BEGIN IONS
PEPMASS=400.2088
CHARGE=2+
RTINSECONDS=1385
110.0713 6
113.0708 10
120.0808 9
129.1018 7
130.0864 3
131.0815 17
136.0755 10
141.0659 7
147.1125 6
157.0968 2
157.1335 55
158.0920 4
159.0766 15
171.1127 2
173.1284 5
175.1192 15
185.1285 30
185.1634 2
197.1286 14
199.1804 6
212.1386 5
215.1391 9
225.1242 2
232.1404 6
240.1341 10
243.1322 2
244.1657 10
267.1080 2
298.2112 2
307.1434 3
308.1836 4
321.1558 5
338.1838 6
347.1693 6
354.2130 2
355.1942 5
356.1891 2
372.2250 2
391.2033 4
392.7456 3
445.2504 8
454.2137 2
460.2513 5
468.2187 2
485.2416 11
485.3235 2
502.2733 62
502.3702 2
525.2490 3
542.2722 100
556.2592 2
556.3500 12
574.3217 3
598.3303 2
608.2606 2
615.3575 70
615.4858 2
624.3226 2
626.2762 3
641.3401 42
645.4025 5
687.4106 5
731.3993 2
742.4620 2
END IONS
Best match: GTVGFYR (99%)
Bonds covered: 4 of 6 | Source protein: Puromycin-sensitive aminopeptidase (Npepps, Q11011) | Observed mass: 798.403 Da | Residues whose order the peaks leave open: G1-T2, G4-F5
Labelled peaks:
  120.08 Imm-F
  131.08 a2
  136.08 Imm-Y
  141.07 b2-18
  158.09 y1-17
  159.08 b2
  175.12 y1
  240.13 b3-18
  321.16 y2-17
  338.18 y2
  391.20 precursor-18^2
  525.25 y4-17
  542.27 y4
  641.34 y5

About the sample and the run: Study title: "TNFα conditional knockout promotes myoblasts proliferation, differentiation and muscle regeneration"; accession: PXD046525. The specimen is from Mus musculus. Sample conditions: material: primary myoblasts; genotype: floxed control (Tnf flox); time: 2 days differentiation; extract: cytoplasmic protein fraction. The protein sample was treated with trypsin for digestion. Fragmentation was carried out by HCD, with Orbitrap Exploris 480 as the instrument.